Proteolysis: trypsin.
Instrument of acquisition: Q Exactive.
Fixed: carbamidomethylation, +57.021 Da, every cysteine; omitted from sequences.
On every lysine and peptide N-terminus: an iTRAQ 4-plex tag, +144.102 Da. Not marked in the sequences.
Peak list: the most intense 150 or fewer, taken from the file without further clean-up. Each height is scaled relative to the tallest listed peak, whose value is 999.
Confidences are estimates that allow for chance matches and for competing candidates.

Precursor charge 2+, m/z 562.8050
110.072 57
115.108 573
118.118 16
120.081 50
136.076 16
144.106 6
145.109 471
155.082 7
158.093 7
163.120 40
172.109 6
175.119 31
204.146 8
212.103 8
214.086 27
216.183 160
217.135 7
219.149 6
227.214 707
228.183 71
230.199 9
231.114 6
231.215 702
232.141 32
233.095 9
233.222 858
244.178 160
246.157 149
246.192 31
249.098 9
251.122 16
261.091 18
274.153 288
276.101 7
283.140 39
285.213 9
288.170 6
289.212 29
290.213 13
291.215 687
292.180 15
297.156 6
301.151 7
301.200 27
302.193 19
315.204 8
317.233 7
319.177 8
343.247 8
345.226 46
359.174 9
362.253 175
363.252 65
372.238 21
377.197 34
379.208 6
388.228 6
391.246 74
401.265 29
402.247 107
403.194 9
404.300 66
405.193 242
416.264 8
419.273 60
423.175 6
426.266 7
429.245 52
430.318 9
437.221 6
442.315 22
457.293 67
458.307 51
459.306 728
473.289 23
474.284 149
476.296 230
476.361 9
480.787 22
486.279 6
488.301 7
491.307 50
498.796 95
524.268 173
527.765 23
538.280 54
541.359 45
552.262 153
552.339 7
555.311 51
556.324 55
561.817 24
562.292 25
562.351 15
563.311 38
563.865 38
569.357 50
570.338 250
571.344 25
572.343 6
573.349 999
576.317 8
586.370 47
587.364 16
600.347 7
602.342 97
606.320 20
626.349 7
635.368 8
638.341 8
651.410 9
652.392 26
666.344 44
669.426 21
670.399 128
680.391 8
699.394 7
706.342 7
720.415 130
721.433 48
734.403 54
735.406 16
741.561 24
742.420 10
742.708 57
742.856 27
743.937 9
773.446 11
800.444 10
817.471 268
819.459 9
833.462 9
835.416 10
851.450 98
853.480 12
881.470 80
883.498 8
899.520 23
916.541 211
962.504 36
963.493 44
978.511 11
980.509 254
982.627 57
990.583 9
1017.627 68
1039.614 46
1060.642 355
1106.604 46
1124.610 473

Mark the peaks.
reporter ion (115.108), immonium F (120.081), tag ion (145.109), a1 (246.157), b1 (274.153), int PGQ (283.140), y1 (291.215), a2 (377.197), y2-18 (401.265), y2-17 (402.247), b2 (405.193), y2 (419.273), y3 (476.296), a3 (524.268), b3 (552.262), y4-17 (556.324), y4 (573.349), b5 (706.342), y5 (720.415), y6 (851.450), prec (1124.610)

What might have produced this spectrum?
EMFPGQK
Reliability: 0.99